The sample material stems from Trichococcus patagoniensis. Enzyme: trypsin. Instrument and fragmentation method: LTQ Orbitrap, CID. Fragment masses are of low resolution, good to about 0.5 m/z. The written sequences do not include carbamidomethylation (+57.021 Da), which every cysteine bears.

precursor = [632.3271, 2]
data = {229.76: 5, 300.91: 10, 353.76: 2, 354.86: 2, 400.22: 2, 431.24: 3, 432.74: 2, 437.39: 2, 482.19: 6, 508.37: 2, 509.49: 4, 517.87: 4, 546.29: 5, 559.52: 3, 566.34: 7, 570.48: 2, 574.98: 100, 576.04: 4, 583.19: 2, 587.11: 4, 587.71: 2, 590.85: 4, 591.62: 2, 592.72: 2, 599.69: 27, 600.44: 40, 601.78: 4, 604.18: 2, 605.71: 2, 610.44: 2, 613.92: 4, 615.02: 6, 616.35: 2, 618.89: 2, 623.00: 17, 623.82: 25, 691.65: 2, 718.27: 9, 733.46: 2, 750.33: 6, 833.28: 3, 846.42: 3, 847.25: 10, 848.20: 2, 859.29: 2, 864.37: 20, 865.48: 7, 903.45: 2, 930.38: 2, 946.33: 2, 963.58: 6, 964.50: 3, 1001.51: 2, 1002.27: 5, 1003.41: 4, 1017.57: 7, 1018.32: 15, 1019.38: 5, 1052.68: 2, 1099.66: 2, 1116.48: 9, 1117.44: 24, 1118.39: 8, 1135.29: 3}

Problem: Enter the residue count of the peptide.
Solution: Residues: 12.

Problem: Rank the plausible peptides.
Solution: DGGAVNYRGQVK, 99%

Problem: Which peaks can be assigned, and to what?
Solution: 431.24 -> y4, 750.33 -> y6 +YR, 864.37 -> y7 +N, 963.58 -> y8 +V, 482.19 -> y8++, 574.98 -> y11++ +GGA, 300.91 -> b4, 400.22 -> b5 +V, 833.28 -> b8 +NYR, 1018.32 -> b10 +GQ, 1117.44 -> b11 +V, 847.25 -> y7-NH3, 946.33 -> y8-NH3, 623.00 -> precursor-H2O++, 848.20 -> y7-NH3 isotope, 865.48 -> y7 isotope, 964.50 -> y8 isotope, 1019.38 -> b10 isotope, 1118.39 -> b11 isotope